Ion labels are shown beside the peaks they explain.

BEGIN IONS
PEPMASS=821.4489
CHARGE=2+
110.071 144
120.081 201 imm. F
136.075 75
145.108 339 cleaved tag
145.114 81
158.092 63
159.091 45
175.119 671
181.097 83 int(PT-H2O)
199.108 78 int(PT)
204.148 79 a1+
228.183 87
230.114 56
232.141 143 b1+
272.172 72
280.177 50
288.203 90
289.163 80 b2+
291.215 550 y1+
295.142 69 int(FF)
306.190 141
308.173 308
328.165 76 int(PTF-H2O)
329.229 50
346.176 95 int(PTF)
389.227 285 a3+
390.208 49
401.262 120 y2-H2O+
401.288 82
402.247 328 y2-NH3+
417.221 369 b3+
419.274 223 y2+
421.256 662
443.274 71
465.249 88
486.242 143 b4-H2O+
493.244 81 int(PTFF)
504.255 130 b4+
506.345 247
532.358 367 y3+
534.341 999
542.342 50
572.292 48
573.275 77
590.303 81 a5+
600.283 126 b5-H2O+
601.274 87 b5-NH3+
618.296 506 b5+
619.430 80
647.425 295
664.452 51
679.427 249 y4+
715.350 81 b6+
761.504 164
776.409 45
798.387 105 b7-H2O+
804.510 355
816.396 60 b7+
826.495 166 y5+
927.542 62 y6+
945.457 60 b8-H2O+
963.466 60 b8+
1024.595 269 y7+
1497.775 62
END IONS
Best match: [iTRAQ4plex]-SGQSNPTFFLQK[iTRAQ4plex]
Assignment confidence: near certain
Calculated monoisotopic mass: 1640.8766 Da; Matched intensity: 52%; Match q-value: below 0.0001; Observed mass: 1640.883 Da; Residues the ladder does not order: none

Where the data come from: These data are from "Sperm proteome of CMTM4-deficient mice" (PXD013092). Biological source: Mus musculus. Experimental condition: material: sperm; itraq mix: Cmtm4 knockout and wild type. The digesting enzyme was trypsin. The peptides were measured on Q Exactive.